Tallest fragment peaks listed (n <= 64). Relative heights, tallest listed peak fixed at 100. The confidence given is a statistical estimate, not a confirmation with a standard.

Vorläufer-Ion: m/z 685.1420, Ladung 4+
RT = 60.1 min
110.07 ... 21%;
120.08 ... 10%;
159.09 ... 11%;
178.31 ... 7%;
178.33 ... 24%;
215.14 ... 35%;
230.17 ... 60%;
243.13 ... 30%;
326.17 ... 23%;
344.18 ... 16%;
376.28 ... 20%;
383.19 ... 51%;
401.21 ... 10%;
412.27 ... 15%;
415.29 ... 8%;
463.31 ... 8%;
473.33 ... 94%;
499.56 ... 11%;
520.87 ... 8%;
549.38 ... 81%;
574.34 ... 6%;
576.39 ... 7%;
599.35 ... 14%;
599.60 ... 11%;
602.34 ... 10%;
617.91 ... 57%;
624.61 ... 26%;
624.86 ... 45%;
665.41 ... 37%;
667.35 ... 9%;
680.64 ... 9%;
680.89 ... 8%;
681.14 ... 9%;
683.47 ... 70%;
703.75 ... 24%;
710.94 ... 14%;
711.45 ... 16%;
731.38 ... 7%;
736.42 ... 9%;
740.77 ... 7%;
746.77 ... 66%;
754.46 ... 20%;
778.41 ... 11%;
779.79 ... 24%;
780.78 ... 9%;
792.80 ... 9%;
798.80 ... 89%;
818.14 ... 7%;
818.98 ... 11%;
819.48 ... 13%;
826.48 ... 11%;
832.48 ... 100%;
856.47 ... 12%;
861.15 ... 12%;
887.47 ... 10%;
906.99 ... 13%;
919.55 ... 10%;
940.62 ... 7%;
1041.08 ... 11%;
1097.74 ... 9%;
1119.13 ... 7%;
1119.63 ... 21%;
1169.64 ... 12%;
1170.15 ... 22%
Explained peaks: [(376.28, "y1 +K[+229.1629]"), (473.33, "y2 +P"), (683.47, "y4 +PL"), (520.87, "y5++ +K[+229.1629]"), (1097.74, "y6 +G"), (549.38, "y6++"), (617.91, "y7++ +H"), (412.27, "y7+++"), (710.94, "y8++ +W"), (754.46, "y9++ +S"), (818.98, "y10++ +E"), (1041.08, "y13++ +EDK[+72.0211]"), (1169.64, "y16++ +TGV"), (680.64, "precursor-H2O++++"), (680.89, "precursor-NH3++++"), (110.07, "immonium H"), (159.09, "immonium W"), (230.17, "cleaved tag"), (681.14, "precursor-NH3++++ M+1"), (711.45, "y8++ M+1"), (819.48, "y10++ M+1"), (1170.15, "y16++ M+1")]
Rank 1: [+229.1629]-GITGVEDK[+72.0211]ESWHGK[+229.1629]PLPK[+229.1629] - more likely than not, 65% / something unlisted - less likely, 35%

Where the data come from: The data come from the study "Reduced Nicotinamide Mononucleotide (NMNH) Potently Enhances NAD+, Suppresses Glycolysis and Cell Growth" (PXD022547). This one is from Homo sapiens. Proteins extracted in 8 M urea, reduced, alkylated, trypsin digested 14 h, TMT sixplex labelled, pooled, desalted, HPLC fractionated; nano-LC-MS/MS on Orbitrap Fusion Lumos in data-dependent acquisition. Sample details: material: cultured cells. Proteins were subjected to digestion with trypsin. Setup: Orbitrap Fusion Lumos, HCD.